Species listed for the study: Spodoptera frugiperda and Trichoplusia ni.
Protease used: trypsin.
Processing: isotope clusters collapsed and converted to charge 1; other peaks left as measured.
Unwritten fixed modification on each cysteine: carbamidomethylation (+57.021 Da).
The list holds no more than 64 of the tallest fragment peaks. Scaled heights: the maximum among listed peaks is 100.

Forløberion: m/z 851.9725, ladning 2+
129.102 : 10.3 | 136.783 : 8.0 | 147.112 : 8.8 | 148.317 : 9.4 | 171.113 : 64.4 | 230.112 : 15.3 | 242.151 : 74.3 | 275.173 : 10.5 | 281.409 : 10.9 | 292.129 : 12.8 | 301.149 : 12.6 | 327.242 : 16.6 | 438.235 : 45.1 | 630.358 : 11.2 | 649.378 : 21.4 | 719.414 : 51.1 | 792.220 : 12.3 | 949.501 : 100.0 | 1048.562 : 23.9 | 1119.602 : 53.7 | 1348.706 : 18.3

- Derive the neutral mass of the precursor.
  Result 1701.930 Da; calc: (m/z − 1.00728) × 2.

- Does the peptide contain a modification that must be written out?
  Nope.

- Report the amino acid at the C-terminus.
  Lysine [K].

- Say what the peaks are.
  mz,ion
147.112,y1
275.173,y2
438.235,y3
719.414,y6
949.501,y8
1048.562,y9
1119.602,y10
1348.706,y12
171.113,b2
242.151,b3
129.102,y1-18
230.112,int(TQ)
292.129,int(YQ)
301.149,int(TQA)

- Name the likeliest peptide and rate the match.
  VAALTQAVTEAPIYQK (high, 99%)

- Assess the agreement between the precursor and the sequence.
  The computed m/z is 851.9723; the error is therefore +0.2 ppm.